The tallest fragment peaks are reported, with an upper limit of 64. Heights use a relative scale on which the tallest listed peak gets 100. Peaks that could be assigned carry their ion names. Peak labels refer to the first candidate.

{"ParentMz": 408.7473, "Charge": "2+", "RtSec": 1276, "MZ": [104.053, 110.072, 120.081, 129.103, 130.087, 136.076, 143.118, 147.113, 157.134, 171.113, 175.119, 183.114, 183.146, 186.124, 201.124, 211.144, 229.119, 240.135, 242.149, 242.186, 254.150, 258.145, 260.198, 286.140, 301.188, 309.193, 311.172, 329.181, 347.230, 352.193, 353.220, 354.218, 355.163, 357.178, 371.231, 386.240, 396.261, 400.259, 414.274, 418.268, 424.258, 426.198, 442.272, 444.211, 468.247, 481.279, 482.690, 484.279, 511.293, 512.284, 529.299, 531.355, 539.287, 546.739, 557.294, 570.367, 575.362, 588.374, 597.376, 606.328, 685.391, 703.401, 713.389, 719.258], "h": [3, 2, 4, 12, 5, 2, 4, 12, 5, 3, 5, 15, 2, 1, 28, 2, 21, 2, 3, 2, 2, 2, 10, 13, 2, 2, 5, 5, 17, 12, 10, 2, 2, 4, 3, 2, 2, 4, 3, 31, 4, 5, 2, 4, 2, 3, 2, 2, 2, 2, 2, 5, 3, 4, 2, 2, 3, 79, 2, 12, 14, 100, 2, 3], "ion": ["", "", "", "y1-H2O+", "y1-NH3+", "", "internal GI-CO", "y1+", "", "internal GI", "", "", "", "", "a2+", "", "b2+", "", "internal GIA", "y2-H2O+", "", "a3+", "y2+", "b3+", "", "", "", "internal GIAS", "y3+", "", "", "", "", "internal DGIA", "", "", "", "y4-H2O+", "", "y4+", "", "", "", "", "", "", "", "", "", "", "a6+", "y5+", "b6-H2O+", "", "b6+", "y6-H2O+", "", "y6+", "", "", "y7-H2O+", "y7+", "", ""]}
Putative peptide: LDGIASLK
Posterior probability: 0.99
Modified residues: none; Molecular formula: C36H65N9O12; Theoretical neutral mass: 815.4753 Da; Precursor mass error: +5.8 ppm; Matched intensity: 73%; Cleavages seen: 7 of 7; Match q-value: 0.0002; Protein: ADP-L-glycero-D-manno-heptose-6-epimerase (hldD, Q72ET7); Position in protein: 160-167

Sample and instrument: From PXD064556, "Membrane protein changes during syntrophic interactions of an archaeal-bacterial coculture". Species listed for the study: Nitratidesulfovibrio vulgaris str. Hildenborough and Methanococcus maripaludis S2. Conditions of this sample: material: whole cells; medium: CCMA medium, anaerobic, 37 °C; time: stationary phase. Protease: trypsin. Recorded with HCD fragmentation (instrument: Orbitrap Exploris 480).